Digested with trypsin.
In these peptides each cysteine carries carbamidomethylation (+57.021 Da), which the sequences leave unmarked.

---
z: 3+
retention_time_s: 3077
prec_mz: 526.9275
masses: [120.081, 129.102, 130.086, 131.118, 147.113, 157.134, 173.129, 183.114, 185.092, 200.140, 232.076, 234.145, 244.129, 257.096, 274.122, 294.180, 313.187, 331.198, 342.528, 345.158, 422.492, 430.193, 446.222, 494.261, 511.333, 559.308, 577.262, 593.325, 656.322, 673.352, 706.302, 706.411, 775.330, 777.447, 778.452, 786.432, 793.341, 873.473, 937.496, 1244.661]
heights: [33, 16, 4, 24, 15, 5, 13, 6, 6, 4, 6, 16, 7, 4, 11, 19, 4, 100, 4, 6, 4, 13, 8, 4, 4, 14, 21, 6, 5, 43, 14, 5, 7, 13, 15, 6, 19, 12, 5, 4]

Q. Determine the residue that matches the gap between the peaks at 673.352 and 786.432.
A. Delta = 113.080; match: leucine or isoleucine (L/I) (residue mass 113.084).

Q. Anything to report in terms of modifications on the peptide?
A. Negative.

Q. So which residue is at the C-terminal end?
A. Lysine (K)

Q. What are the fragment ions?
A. y_1 = 147.113 | y_2 = 234.145 | y_3 = 331.198 | y_4 = 446.222 | y_5 = 559.308 | y_6 = 673.352 | y_7 = 786.432 | y_8 = 873.473 | b_2 = 244.129 | b_4 = 430.193 | b_5 = 577.262 | b_6 = 706.302 | b_7 = 793.341 | y_1-H2O = 129.102 | y_1-NH3 = 130.086 | y_3-H2O = 313.187 | y_6-NH3 = 656.322 | b_7-H2O = 775.330 | int(PS) = 185.092 | imm(F) = 120.081

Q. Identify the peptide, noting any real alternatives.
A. KDDAFESLNLDPSK (confident)
Likely interfering peptide: ICAIVAEFK/2 at m/z 525.79, with b_2 = 274.122 | y_2 = 294.180 | b_3 = 345.158 | y_4 = 494.261 | y_5 = 593.325 | y_6 = 706.411 | y_7 = 777.447